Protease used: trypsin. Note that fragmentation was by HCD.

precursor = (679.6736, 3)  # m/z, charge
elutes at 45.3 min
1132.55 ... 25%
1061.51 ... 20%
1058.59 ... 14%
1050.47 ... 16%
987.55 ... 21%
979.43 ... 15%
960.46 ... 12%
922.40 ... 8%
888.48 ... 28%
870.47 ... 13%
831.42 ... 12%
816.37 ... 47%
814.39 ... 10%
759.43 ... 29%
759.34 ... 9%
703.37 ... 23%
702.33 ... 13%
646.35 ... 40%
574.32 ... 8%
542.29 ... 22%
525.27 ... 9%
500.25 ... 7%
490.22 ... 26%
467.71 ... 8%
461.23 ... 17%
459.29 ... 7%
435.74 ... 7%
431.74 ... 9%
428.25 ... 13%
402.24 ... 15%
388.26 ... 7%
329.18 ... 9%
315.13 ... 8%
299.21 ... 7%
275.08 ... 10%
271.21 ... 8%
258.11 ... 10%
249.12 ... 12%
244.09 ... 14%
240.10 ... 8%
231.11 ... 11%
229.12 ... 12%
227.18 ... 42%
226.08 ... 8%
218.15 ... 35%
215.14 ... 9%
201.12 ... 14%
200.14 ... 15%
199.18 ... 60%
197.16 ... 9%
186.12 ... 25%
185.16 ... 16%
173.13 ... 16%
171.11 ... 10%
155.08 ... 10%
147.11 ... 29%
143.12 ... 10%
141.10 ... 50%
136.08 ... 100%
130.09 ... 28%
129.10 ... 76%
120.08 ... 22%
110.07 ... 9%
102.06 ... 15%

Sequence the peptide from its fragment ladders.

Precursor (3+) at m/z 679.6736: neutral mass 2035.999 Da.

Starting from water plus a proton (19.018), the y series reads from the C-terminus:
y1 147.11: +128.09 = K
y2 218.15: +71.04 = A
y4 461.23: +243.08 = a mass that would fit D + Q, or E + N
y6 646.35: +185.12 = a mass that would fit G + K
y7 759.43: +113.08 = L/I
y8 888.48: +129.05 = E
y9 987.55: +99.07 = V
y10 1058.59: +71.04 = A
Between the last y ion and the whole peptide (MH+): 978.42 = a stretch of undetermined residues

b-ion ladder, read starting at the N-terminus, from a single proton (1.007):
b1 186.12: +185.11 = K with the terminal +57.02
b2 299.21: +113.09 = L/I
b3 428.25: +129.04 = E
b4 542.29: +114.04 = N
b5 702.33: +160.04 = C(+57.02)
b6 816.37: +114.04 = N
b7 979.43: +163.06 = Y
b8 1050.47: +71.04 = A

These steps get as far as [+57.0215]-KLENC[+57.0215]NYAVEL(185.12 Da)(243.08 Da)AK, leaving the gaps open. L = Leu or Ile.

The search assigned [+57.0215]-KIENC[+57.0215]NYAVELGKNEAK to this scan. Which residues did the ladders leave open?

185.12: GK, 185.116 by calculation
243.08: NE, 243.086 by calculation
Whole peptide: calculated 2036.000 Da, measured 2035.999.

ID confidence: 85%
Runners-up: K[+57.0215]IENC[+57.0215]NYAVELGKNEAK - 5%
Matched peaks, taking the likeliest candidate: Imm-E (102.06) | y1-H2O (129.10) | y1-NH3 (130.09) | Imm-Y (136.08) | b2-H2O++ (141.10) | internal AV-CO (143.12) | y1 (147.11) | internal AV (171.11) | b1 (186.12) | y2-H2O (200.14) | y2-NH3 (201.12) | y2 (218.15) | internal EN-H2O (226.08) | internal VE (229.12) | internal EN (244.09) | a2 (271.21) | internal NC[+57.0215] (275.08) | b2 (299.21) | internal NEA (315.13) | y3-H2O (329.18) | b3 (428.25) | y8-H2O++ (435.74) | y4 (461.23) | b7++ (490.22) | b4-NH3 (525.27) | b4 (542.29) | y6 (646.35) | b5 (702.33) | y7 (759.43) | b6 (816.37) | y8-H2O (870.47) | y8 (888.48) | b7 (979.43) | y9 (987.55) | b8 (1050.47) | y10 (1058.59)